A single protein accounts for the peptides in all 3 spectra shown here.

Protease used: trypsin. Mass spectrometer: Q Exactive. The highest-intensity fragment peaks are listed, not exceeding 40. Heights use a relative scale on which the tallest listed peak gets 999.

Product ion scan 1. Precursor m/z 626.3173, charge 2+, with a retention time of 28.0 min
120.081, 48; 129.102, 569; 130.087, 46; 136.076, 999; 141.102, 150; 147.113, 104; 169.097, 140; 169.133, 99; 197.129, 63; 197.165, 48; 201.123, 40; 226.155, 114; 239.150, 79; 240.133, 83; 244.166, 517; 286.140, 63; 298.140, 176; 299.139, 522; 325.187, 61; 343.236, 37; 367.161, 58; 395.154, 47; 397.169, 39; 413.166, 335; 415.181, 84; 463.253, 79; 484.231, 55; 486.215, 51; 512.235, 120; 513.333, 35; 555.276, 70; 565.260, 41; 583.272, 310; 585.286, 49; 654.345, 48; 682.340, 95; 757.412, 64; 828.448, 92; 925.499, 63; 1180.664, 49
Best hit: YYPAEDVAVPK
Est. probability: 99%
Annotated peaks: 129.102 y(1)-H2O; 130.087 y(1)-NH3; 136.076 Imm-Y; 141.102 PA-CO internal; 147.113 y(1); 169.097 PA internal; 169.133 VP-CO internal; 197.129 VP internal; 226.155 y(2)-H2O; 244.166 y(2); 286.140 DVA internal; 298.140 PAE internal; 299.139 a(2); 343.236 y(3); 413.166 PAED internal; 415.181 AEDV internal; 463.253 y(9)^2+; 512.235 PAEDV internal; 583.272 PAEDVA internal; 757.412 y(7); 828.448 y(8); 925.499 y(9)

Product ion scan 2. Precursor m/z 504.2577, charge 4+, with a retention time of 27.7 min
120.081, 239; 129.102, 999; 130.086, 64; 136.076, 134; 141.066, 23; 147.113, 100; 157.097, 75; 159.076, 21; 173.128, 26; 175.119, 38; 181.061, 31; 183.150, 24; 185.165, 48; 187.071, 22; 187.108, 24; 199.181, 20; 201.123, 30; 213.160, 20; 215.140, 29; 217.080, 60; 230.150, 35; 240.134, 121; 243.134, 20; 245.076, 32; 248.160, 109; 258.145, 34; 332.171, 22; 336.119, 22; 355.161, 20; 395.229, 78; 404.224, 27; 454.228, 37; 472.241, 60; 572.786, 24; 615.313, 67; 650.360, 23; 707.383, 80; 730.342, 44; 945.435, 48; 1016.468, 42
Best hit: GVDEKVIEKASQDGYFTK
Est. probability: 99%
Annotated peaks: 120.081 Imm-F; 129.102 a(2); 130.086 y(1)-NH3; 136.076 Imm-Y; 141.066 AS-H2O internal; 147.113 y(1); 157.097 b(2); 159.076 AS internal; 185.165 VI-CO internal; 213.160 VI internal; 215.140 IE-CO internal; 217.080 DE-CO internal; 230.150 y(2)-H2O; 240.134 EK-H2O internal; 243.134 IE internal; 245.076 DE internal; 248.160 y(2); 258.145 EK internal; 336.119 DGY internal; 395.229 y(3); 472.241 VDEK internal; 572.786 y(10)^2+; 615.313 y(5); 730.342 y(6); 945.435 y(8); 1016.468 y(9)

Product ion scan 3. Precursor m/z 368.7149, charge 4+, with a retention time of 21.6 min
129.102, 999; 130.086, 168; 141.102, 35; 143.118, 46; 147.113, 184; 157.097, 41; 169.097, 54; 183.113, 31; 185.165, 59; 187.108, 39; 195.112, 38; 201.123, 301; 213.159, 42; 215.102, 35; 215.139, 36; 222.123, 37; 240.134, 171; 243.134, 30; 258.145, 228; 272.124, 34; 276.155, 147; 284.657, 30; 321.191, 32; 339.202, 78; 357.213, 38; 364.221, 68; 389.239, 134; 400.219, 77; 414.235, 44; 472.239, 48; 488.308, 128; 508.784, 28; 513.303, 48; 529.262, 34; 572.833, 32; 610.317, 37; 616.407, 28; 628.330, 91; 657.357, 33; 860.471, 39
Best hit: VDLKGVDEKVIEK
Est. probability: 99%
Annotated peaks: 129.102 y(1)-H2O; 130.086 y(1)-NH3; 147.113 y(1); 187.108 a(2); 215.102 b(2); 258.145 y(2)-H2O; 272.124 GVD internal; 276.155 y(2); 357.213 DLK internal; 364.221 y(6)-H2O^2+; 389.239 y(3); 400.219 KGVD internal; 414.235 DLKG internal; 472.239 VDEK internal; 488.308 y(4); 508.784 y(9)^2+; 513.303 b(5); 572.833 y(10)^2+; 616.407 y(5); 860.471 y(7)

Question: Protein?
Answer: 60S ribosomal protein L6 (AA0117_g6467, A0A177DLR6, Alternaria alternata).

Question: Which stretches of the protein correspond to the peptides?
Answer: YYPAEDVAVPK (32-42), VDLKGVDEKVIEK (114-126), GVDEKVIEKASQDGYFTK (118-135).

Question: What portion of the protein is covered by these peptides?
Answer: The coverage comes to 33 of 205 residues, or 16%.